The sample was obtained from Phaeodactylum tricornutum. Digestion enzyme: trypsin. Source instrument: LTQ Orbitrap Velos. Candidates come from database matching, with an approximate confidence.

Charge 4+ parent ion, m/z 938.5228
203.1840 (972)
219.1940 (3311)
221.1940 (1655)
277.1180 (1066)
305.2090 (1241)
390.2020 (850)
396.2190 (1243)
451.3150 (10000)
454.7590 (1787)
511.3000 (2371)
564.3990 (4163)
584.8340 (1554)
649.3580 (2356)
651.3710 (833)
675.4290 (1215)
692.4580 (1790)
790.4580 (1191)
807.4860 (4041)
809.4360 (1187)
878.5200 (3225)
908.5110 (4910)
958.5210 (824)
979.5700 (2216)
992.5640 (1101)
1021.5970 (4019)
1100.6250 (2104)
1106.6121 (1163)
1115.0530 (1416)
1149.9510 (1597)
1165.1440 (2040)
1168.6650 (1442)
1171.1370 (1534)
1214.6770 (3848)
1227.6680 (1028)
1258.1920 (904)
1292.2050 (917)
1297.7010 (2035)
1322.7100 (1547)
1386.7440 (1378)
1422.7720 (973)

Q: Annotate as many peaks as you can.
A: 451.3150 = y1 +K[iTRAQ8plex], 564.3990 = y2 +I, 692.4580 = y3 +Q, 807.4860 = y4 +D, 878.5200 = y5 +A, 979.5700 = y6 +T, 1422.7720 = y10, 992.5640 = y12^2 +K[iTRAQ8plex]E, 1106.6121 = y14^2 +DL, 1171.1370 = y15^2 +E, 1227.6680 = y16^2 +L, 1292.2050 = y17^2 +E, 651.3710 = b3 +[iTRAQ8plex]-FAQ, 809.4360 = b5 +TG, 908.5110 = b6 +V, 1021.5970 = b7 +L, 1168.6650 = b8 +F, 1297.7010 = b9 +E, 1100.6250 = b14^2, 1165.1440 = b15^2 +E, 1214.6770 = b16^2 +V, 1258.1920 = b17^2 +S, 1322.7100 = b18^2 +E, 1386.7440 = b19^2 +Q, 675.4290 = y3-NH3, 790.4580 = y4-NH3, 277.1180 = internal FE, 390.2020 = internal LFE, 305.2090 = cleaved tag

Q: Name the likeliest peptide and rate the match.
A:
#1 [iTRAQ8plex]-FAQTGVLFELEDLK[iTRAQ8plex]EVSEQTADQIK[iTRAQ8plex]: 0.99

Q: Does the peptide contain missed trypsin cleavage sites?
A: Missed sites: 1, after K14.